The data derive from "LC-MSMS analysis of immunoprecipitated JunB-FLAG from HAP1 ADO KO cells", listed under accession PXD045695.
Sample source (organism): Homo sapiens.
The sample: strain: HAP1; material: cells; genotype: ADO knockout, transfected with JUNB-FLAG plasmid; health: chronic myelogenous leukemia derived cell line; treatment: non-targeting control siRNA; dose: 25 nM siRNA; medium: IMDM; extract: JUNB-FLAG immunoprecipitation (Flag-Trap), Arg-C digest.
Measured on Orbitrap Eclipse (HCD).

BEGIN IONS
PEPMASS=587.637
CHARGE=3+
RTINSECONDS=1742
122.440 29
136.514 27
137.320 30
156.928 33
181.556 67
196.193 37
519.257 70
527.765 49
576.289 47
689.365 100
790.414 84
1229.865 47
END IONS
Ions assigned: y4 (519.257) | b10-H2O^2 (527.765) | y6 (689.365) | y7 (790.414)
Proposed sequence: MQAKAAELQTGLETNR (low, 60%) / another sequence or form (low, 40%)